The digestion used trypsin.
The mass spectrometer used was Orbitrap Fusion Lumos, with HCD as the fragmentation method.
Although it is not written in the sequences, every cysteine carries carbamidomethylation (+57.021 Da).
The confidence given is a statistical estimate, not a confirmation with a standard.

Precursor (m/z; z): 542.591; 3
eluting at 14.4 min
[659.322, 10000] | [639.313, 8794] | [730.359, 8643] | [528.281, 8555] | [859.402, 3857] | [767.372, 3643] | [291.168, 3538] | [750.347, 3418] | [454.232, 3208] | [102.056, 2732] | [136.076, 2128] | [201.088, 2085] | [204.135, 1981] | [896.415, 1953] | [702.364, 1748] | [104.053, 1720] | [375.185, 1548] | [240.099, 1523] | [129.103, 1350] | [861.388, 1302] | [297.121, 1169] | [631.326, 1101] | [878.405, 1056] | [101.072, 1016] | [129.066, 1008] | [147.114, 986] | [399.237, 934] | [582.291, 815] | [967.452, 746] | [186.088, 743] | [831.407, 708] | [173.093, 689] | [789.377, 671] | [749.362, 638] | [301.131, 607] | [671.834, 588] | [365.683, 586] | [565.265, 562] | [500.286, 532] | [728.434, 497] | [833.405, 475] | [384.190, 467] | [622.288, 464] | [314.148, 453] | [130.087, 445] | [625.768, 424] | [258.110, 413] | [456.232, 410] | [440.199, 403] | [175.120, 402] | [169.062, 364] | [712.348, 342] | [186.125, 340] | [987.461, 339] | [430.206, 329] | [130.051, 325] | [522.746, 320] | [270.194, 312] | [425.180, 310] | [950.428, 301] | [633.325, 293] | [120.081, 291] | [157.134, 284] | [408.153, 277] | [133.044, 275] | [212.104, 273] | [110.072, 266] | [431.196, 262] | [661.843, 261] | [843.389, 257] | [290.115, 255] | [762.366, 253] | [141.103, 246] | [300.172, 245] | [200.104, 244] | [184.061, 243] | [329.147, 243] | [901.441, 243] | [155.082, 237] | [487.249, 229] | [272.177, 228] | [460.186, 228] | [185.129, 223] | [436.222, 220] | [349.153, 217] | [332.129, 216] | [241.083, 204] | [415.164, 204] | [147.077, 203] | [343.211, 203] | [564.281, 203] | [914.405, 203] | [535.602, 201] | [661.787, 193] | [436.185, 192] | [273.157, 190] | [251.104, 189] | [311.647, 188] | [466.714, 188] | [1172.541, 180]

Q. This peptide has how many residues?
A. A total of 14 residues.

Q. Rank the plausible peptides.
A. RLEEMAEQGQYSGK, 99%

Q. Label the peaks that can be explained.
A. immonium Q = 101.072; immonium E = 102.056; immonium M = 104.053; y1-18 = 129.103; y1-17 = 130.087; immonium Y = 136.076; y1 = 147.114; int(AE-28) = 173.093; int(QG) = 186.088; y2-18 = 186.125; int(AE) = 201.088; y2 = 204.135; int(EQ-18) = 240.099; int(YS) = 251.104; int(EQ) = 258.110; b2 = 270.194; y3-18 = 273.157; y3 = 291.168; y6-17^2 = 311.647; int(QGQ) = 314.148; int(AEQ) = 329.147; int(EMA) = 332.129; int(GQY) = 349.153; b6^2 = 365.683; y7-18^2 = 375.185; y7^2 = 384.190; b3 = 399.237; b7^2 = 430.206; int(GQYS) = 436.185; y4-18 = 436.222; y8-17^2 = 440.199; y4 = 454.232; int(MAEQ) = 460.186; a4 = 500.286; b9^2 = 522.746; b4 = 528.281; y5-18 = 564.281; y5-17 = 565.265; y5 = 582.291; y6-17 = 622.288; a5 = 631.326; y6 = 639.313; b5 = 659.322; a6 = 702.364; b6-18 = 712.348; b6 = 730.359; y7-18 = 749.362; y7-17 = 750.347; y7 = 767.372; a7 = 831.407; b7 = 859.402; y8-18 = 878.405; y8 = 896.415; y9-17 = 950.428; y9 = 967.452; b8 = 987.461; b10 = 1172.541